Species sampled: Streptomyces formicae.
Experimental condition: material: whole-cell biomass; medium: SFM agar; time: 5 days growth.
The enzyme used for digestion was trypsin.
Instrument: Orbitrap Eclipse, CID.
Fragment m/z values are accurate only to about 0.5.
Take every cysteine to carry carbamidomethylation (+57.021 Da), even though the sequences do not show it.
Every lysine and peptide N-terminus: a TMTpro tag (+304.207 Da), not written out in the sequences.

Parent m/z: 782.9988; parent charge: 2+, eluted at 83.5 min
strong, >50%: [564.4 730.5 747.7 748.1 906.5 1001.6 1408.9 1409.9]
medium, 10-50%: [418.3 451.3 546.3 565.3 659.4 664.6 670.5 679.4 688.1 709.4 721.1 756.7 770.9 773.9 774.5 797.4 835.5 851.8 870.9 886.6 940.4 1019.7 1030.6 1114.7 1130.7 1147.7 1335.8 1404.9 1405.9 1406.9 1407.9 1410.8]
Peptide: IQIAGVDIK (99%)
Modifications: only the fixed ones
Calculated monoisotopic mass: 1563.9845 Da
Explained intensity: 55%
Cleavages seen: 7 of 8
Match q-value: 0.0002
Observed mass: 1563.983 Da
Identified fragments:
  418.3 b1
  451.3 y1
  546.3 b2
  564.4 y2
  565.3 y2 iso1
  659.4 b3
  679.4 y3
  730.5 b4
  773.9 precursor-H2O 2+
  835.5 y5
  886.6 b6
  906.5 y6
  1001.6 b7
  1019.7 y7
  1114.7 b8
  1130.7 y8-NH3
  1147.7 y8